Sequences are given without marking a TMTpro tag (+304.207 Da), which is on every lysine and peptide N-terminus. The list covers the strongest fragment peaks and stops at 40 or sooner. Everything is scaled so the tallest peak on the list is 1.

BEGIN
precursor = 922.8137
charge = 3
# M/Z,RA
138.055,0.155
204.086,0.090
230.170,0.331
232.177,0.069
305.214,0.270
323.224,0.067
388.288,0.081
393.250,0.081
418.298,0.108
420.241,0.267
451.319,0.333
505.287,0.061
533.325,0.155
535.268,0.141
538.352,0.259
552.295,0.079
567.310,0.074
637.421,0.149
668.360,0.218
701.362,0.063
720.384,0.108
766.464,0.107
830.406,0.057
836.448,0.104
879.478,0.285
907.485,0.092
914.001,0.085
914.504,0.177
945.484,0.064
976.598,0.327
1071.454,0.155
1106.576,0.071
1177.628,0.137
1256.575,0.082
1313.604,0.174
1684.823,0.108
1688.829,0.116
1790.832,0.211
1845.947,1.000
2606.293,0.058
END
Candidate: DDW[Trp->Kynurenin]SGSDGKDDPIEVSK
Assignment confidence: more likely than not
Neutral mass: 2765.419 Da
Labelled peaks:
y1	451.319
y6	976.598
cleaved tag	305.214
b1	420.241
y2	538.352
b11	1790.832
b7	1071.454
y3	637.421
b2	535.268
internal DGKD	720.384
y4	766.464

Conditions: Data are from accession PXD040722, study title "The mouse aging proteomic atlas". Species sampled: Mus musculus. Peptides were generated by digestion with trypsin. These spectra were measured on Orbitrap Fusion Lumos.